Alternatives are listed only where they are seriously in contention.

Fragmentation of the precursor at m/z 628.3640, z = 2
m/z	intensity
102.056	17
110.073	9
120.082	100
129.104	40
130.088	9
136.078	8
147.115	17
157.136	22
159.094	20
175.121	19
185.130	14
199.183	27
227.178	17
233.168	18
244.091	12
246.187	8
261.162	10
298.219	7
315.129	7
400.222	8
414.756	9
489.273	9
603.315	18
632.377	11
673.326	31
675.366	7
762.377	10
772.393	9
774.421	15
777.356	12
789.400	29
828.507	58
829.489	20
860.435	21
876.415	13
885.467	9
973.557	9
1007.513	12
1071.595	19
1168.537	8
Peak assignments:
175.121: y1
632.377: y6
828.507: y8
414.756: y8^2+
1071.595: y11
185.130: b2
157.136: a2
102.056: Imm-E
Peptide candidates:
* LAGGEPVSLGSLR	0.75
* another sequence or form	0.25
Measured neutral mass: 1254.713 Da

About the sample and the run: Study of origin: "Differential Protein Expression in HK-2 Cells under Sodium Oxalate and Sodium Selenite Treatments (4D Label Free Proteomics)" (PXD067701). The sample analysed here came from Homo sapiens. Sample conditions: strain: HK-2; material: cells. Enzymatic digestion was performed using trypsin. MS/MS on Q Exactive, fragmentation by HCD.